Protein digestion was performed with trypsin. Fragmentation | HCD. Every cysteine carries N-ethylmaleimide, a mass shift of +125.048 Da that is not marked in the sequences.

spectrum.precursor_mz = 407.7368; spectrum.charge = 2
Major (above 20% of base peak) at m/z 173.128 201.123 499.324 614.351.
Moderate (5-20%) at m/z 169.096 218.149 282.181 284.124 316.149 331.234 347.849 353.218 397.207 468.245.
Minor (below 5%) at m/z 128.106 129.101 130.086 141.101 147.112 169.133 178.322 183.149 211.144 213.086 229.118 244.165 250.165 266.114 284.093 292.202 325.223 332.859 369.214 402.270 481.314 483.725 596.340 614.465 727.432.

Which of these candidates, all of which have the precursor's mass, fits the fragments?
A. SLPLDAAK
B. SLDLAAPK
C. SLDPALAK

Which one? C, SLDPALAK. Counting the matched b and y ions gives 5 for A, 8 for B and 10 for C.

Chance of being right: 99%
Fragment ions:
m/z 129.101: y1-H2O
m/z 130.086: y1-NH3
m/z 141.101: internal PA-CO
m/z 147.112: y1
m/z 169.096: internal PA
m/z 173.128: a2
m/z 201.123: b2
m/z 213.086: internal DP
m/z 218.149: y2
m/z 229.118: internal LD
m/z 250.165: y5++
m/z 282.181: internal PAL
m/z 284.124: internal DPA
m/z 316.149: b3
m/z 331.234: y3
m/z 353.218: internal PALA
m/z 397.207: internal LDPA
m/z 402.270: y4
m/z 499.324: y5
m/z 596.340: y6-H2O
m/z 614.351: y6
m/z 727.432: y7